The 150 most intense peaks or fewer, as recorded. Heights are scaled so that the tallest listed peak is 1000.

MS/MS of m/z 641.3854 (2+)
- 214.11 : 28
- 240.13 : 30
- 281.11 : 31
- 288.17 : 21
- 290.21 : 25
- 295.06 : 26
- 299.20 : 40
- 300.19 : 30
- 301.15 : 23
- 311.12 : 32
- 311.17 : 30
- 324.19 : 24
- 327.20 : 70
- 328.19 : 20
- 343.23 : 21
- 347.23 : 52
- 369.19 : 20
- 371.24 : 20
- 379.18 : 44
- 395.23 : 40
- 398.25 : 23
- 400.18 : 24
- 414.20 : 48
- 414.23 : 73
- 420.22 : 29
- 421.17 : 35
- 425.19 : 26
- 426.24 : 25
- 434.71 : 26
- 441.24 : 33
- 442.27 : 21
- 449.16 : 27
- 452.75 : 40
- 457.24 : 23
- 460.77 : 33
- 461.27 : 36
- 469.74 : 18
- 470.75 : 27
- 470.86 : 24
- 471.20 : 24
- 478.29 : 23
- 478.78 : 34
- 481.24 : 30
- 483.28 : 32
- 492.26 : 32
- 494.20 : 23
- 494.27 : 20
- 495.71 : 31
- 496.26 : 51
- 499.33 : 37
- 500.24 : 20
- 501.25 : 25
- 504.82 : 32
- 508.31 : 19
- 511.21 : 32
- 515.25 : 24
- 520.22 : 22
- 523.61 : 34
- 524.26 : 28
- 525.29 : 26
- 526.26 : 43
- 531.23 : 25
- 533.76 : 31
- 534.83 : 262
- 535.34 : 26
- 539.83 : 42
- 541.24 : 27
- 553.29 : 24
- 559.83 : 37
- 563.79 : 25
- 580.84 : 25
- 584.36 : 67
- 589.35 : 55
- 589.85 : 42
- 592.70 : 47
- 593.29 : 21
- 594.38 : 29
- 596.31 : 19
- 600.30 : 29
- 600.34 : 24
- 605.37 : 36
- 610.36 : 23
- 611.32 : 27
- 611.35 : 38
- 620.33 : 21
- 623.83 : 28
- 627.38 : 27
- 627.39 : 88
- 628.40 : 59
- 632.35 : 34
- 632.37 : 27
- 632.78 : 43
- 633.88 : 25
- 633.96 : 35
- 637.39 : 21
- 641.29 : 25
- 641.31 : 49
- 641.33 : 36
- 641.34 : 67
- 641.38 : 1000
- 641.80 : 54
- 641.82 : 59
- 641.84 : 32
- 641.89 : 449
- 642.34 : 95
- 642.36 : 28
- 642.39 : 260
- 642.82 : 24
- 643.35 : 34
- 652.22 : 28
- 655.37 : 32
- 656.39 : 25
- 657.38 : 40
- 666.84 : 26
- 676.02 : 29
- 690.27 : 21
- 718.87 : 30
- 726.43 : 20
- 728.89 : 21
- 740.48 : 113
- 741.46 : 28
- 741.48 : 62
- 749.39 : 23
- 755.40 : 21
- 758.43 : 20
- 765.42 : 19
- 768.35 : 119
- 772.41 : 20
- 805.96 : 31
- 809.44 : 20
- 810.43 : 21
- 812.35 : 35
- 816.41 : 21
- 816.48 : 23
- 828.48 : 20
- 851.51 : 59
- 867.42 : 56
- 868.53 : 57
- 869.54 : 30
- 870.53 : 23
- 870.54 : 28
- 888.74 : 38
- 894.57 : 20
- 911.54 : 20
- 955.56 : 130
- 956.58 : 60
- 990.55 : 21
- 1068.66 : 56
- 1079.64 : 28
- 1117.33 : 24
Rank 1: NVISQIQRPVK (high, 99%)
Mods: none
Elemental formula: C56H100N18O16
Monoisotopic mass: 1280.7565 Da
Precursor error: -0.2 ppm
Observed mass: 1280.756 Da
Cleavage: one end was not made by the enzyme
Stretches of unproven order: P9-K11
Labelled peaks: 641.38 [precursor++], 534.83 [y(9)++], 955.56 [y(8)], 740.48 [y(6)], 627.39 [y(5)], 414.23 [b(4)], 327.20 [b(3)], 584.36 [y(10)++], 741.48 [y(6) M+1], 956.58 [y(8) M+1], 851.51 [y(7)-NH3], 628.40 [y(5) M+1], 868.53 [y(7)], 1068.66 [y(9)], 299.20 [a(3)], 559.83 [b(10)-NH3++], 499.33 [y(4)], 461.27 [b(8)-H2O++], 655.37 [b(6)], 869.54 [y(7) M+1], 300.19 [internal VIS], 214.11 [b(2)], 870.54 [y(7) M+2], 627.38 [a(6)], 632.37 [precursor-H2O++], 478.29 [y(8)++], 610.36 [y(5)-NH3], 343.23 [y(3)], 765.42 [b(7)-H2O]

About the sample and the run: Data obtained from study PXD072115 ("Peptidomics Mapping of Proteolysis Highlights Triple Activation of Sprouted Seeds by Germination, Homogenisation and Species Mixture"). The study examines how germination, homogenisation of sprouts and co-incubation of homogenates from different species enhance proteolysis of seed proteins. Peptides released from chickpea, lentil, mung bean and broccoli were profiled in soaked seeds, sprouted seeds, and homogenised sprouts incubated alone or mixed with other species. Acquired on timsTOF Pro.